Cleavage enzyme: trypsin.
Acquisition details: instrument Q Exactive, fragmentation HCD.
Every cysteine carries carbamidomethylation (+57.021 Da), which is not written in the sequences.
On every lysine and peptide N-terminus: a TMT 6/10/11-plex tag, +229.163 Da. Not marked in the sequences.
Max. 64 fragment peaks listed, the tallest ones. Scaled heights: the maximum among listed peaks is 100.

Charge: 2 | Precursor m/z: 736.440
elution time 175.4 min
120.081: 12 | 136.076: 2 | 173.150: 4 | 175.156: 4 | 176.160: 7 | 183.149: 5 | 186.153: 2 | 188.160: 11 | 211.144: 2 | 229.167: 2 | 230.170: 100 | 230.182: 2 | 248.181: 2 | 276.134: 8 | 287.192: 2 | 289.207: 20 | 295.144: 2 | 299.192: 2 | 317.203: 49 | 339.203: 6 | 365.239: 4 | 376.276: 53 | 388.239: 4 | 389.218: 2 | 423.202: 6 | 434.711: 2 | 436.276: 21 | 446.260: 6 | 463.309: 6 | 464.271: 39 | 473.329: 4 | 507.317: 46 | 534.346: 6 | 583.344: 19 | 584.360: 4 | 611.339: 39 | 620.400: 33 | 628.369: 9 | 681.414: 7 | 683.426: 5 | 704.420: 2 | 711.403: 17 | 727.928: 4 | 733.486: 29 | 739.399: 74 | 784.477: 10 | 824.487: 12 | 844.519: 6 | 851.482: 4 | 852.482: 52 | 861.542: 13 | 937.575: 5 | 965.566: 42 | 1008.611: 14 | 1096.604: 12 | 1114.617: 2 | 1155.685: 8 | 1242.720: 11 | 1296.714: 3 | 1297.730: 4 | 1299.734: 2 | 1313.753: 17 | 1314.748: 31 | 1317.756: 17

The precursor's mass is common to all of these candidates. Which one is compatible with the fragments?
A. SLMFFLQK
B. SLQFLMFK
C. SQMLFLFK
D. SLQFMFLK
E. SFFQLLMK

(E)

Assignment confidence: 99%
Fragment annotation: [(120.081, "F immonium"), (230.170, "intact tag"), (276.134, "FQ internal"), (289.207, "a1"), (295.144, "FF internal"), (317.203, "b1"), (376.276, "y1"), (389.218, "FQL internal"), (423.202, "FFQ internal"), (436.276, "a2"), (446.260, "b2-H2O"), (464.271, "b2"), (507.317, "y2"), (583.344, "a3"), (611.339, "b3"), (620.400, "y3"), (711.403, "a4"), (727.928, "prec-NH3²⁺"), (733.486, "y4"), (739.399, "b4"), (824.487, "a5"), (844.519, "y5-NH3"), (852.482, "b5"), (861.542, "y5"), (937.575, "a6"), (965.566, "b6"), (1008.611, "y6"), (1096.604, "b7"), (1155.685, "y7")]